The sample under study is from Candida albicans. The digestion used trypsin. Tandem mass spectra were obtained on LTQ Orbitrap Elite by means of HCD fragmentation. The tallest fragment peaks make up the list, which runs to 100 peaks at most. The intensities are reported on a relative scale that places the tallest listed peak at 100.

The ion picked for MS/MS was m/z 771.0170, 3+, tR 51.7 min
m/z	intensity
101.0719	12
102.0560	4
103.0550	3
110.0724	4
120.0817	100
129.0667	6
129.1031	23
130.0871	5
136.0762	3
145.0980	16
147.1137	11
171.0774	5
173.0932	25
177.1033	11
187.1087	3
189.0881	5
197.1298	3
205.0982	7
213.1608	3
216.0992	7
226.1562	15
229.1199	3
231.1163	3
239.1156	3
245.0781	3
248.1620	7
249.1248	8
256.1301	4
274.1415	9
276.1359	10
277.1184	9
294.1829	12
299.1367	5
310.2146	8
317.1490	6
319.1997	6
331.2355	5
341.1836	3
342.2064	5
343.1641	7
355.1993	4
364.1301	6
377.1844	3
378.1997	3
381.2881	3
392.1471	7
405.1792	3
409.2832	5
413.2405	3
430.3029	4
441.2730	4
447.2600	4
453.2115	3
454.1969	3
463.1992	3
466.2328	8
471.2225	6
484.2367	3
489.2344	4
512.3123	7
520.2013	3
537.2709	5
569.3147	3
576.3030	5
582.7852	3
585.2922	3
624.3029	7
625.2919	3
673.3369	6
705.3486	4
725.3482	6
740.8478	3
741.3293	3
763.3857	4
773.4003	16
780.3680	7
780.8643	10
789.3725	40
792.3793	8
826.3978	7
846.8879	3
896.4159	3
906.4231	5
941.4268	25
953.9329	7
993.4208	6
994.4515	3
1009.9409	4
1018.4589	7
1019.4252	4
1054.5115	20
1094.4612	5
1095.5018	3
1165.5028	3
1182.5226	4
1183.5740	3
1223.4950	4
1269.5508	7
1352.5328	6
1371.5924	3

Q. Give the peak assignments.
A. 147.1137 -> y1 +K, 248.1620 -> y2 +T, 319.1997 -> y3 +A, 447.2600 -> y4 +Q, 576.3030 -> y5 +E, 705.3486 -> y6 +E, 792.3793 -> y7 +S, 906.4231 -> y8 +N, 740.8478 -> y13++, 789.3725 -> y14++ +P, 846.8879 -> y15++ +D, 896.4159 -> y16++ +V, 953.9329 -> y17++ +D, 1018.4589 -> y18++ +E, 129.0667 -> b2 +AG, 276.1359 -> b3 +F, 405.1792 -> b4 +E, 129.1031 -> y1-H2O, 130.0871 -> y1-NH3, 780.3680 -> y14-H2O++, 780.8643 -> y14-NH3++, 1009.9409 -> y18-NH3++, 471.2225 -> b9-H2O++, 101.0719 -> a2, 377.1844 -> a4, 145.0980 -> int. AT-CO, 171.0774 -> int. TS-H2O, 173.0932 -> int. AT, 177.1033 -> int. GF-CO, 189.0881 -> int. TS, 205.0982 -> int. GF, 226.1562 -> int. PK, 245.0781 -> int. ED, 249.1248 -> int. FE-CO, 277.1184 -> int. FE, 341.1836 -> int. DPK, 355.1993 -> int. PKE, 392.1471 -> int. FED, 585.2922 -> int. PKEET, 102.0560 -> immonium E, 120.0817 -> immonium F

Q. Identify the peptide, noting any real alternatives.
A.
#1 AGFEDVDPKEETSNSEEQATK 99%

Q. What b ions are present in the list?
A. b2, b3 and b4.